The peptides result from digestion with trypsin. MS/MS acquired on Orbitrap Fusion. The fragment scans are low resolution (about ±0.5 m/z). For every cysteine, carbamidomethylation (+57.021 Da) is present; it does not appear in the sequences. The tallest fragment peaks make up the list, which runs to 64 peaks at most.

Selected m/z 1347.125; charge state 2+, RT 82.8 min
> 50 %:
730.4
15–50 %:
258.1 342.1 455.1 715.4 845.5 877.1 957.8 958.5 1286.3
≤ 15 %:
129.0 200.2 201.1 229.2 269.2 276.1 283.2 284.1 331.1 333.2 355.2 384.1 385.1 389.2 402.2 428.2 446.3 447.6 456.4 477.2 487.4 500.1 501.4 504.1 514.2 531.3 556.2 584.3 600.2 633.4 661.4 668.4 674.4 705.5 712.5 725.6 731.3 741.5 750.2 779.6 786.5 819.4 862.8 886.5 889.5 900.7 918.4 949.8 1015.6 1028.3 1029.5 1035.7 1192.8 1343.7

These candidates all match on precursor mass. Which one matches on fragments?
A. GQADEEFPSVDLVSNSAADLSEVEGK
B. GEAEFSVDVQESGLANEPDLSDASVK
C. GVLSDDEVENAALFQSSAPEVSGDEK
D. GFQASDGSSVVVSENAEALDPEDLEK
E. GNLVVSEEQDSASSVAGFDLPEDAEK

D = GFQASDGSSVVVSENAEALDPEDLEK. Matches (b and y ions) = 3 for A, 2 for B, 1 for C, 13 for D and 2 for E.

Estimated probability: 0.99
Annotation: y2 276.1; y3 389.2; y5 633.4; y6 730.4; y7 845.5; y8 958.5; y9 1029.5; y12 1343.7; b3 333.2; b8 750.2; y1-18 129.0; y2-18 258.1; b9-18 819.4; b10-18 918.4; y20-18(2+) or b11 1035.7; y6 iso1 731.3